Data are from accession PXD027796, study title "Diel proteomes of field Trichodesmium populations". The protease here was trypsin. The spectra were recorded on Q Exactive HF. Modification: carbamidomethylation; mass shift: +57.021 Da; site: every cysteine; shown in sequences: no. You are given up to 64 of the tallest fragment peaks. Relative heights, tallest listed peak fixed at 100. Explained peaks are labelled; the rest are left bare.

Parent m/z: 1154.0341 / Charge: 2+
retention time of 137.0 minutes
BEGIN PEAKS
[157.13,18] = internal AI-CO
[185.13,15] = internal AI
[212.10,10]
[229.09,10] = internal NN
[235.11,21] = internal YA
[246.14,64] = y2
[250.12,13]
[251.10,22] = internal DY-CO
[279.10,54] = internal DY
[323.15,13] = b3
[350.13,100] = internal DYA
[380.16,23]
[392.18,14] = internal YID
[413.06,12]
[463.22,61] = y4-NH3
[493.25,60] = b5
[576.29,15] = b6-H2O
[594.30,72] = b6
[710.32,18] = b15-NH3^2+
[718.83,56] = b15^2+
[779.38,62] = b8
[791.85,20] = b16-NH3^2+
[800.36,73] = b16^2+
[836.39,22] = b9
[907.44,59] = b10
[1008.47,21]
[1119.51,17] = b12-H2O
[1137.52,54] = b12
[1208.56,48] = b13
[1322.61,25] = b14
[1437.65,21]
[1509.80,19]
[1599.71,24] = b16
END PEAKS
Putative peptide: ANHGITGQGATEANNYIDYAIN
Confidence: secure, 99%
Modified residues: none | Calculated monoisotopic mass: 2306.0564 Da | Precursor error: -1.2 ppm | Share of listed intensity explained: 90% | Bonds covered: 12 of 21 | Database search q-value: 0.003 | Neutral mass: 2306.054 Da | Termini: one end was not made by the enzyme